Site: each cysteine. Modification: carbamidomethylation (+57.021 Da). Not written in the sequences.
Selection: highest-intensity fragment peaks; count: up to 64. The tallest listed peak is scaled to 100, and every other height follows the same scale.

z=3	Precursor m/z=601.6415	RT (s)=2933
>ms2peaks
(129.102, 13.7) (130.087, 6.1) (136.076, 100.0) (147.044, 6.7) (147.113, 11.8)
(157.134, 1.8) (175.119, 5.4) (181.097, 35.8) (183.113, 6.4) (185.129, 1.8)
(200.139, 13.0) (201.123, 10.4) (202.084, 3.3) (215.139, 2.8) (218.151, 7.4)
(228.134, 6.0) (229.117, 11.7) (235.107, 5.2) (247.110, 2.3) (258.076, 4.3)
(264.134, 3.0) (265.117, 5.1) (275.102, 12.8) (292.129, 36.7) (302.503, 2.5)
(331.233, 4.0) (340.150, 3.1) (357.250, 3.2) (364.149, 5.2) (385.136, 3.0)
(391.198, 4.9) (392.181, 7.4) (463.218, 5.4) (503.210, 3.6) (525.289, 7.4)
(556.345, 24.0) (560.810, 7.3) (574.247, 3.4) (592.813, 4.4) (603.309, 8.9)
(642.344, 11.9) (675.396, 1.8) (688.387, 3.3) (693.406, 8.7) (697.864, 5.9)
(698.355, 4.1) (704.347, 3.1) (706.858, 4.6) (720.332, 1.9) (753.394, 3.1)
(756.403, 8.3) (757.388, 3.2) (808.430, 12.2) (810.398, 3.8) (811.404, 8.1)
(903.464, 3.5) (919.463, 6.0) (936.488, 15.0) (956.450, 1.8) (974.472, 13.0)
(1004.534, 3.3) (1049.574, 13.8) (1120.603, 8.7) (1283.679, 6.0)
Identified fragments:
129.10 y1-H2O+
130.09 y1-NH3+
136.08 immonium Y
147.11 y1+
157.13 int AL-CO
185.13 int AL
200.14 y2-H2O+
201.12 y2-NH3+
218.15 y2+
228.13 int QV
229.12 int VE
235.11 int YA
264.13 a2+
275.10 b2-NH3+
292.13 b2+
331.23 y3+
364.15 int EYA
391.20 b3+
392.18 int VEY
463.22 int VEYA
503.21 b4-NH3+
525.29 y9++
556.35 y5+
560.81 y10++
642.34 y11++
693.41 y6+
697.86 y12-H2O++
698.36 y12-NH3++
706.86 y12++
756.40 y13++
808.43 y7+
919.46 y8-NH3+
936.49 y8+
1049.57 y9+
1120.60 y10+
1283.68 y11+
Call: YQVEYALQDHPQLAK (prob. 0.99)
Mods: none; Elemental formula: C82H123N21O25; Explained intensity: 73%; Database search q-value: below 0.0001; Source protein: Glucosidase II subunit alpha (A0A7M6URH4); Protein positions: 101-115; Species: Nasonia vitripennis; Measured neutral mass: 1801.903 Da; Order taken from the database: Y1-Q2, P11-Q12

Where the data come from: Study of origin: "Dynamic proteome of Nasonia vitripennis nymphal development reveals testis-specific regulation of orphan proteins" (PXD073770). In terms of species, the sample is from Nasonia vitripennis. The digest was prepared with trypsin. These spectra were measured on Q Exactive HF.